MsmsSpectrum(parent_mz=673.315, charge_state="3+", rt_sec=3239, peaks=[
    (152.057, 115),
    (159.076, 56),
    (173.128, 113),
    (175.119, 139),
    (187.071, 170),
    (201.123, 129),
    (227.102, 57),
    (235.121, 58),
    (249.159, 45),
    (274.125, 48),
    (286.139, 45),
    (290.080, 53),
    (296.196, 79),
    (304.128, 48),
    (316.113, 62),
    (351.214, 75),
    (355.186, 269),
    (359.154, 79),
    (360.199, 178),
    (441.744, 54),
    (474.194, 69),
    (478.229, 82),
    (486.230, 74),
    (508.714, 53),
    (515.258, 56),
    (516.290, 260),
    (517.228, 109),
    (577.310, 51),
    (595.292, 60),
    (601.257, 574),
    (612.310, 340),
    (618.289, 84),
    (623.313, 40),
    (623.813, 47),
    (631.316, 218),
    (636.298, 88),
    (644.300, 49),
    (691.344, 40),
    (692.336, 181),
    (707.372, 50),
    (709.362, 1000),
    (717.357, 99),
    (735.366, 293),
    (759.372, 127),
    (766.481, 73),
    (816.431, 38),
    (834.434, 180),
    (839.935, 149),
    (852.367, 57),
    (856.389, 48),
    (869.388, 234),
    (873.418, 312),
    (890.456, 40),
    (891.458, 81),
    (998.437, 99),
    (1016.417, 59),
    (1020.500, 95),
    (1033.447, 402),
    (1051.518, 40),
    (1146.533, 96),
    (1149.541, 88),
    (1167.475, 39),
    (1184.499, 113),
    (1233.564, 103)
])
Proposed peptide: KAYDGTVVGEEC(cam)PPRPEN 0.99
Modified residues: carbamidomethylation on C12
Molecular formula: C85H132N24O31S
Calculated mass: 2016.9211 Da
Explained intensity: 51%
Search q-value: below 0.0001
Protein: Signal transduction (SPO1356a, V5UZD3)
Residues: 157-174
Fragment annotation: 159.076 is internal-GT | 187.071 is internal-GE | 227.102 is internal-PE | 286.139 is internal-VGE | 290.080 is internal-EC(cam) | 316.113 is internal-GEE | 351.214 is internal-PPR | 355.186 is y6++ | 359.154 is y3 | 478.229 is b4 | 515.258 is y4 | 577.310 is internal-PPRPE | 612.310 is y5 | 618.289 is b6-H2O | 636.298 is b6 | 692.336 is y6-NH3 | 707.372 is a7 | 709.362 is y6 | 717.357 is b7-H2O | 735.366 is b7 | 816.431 is b8-H2O | 834.434 is b8 | 852.367 is y7-NH3 | 869.388 is y7 | 891.458 is b9 | 998.437 is y8 | 1020.500 is b10 | 1149.541 is b11 | 1167.475 is y10-NH3 | 1184.499 is y10
Apparently also in the isolation window: ISIC(cam)NQDGVGGAR [z=2] - 175.119 is y1 | 201.123 is b2 | 360.199 is y4 | 516.290 is y6 | 631.316 is y7 | 759.372 is y8 | 873.418 is y9 | 1033.447 is y10 | 1146.533 is y11 | 1233.564 is y12

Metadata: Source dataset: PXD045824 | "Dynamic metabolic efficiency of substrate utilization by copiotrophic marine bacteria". Species listed for the study: Alteromonas macleodii and Ruegeria pomeroyi DSS-3. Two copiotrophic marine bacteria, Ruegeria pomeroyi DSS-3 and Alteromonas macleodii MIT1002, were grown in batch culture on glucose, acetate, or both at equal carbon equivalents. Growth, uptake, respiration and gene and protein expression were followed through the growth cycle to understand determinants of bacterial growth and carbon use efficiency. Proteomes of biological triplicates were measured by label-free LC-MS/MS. The peptides come from proteins digested with trypsin. The spectra were recorded on Orbitrap Fusion.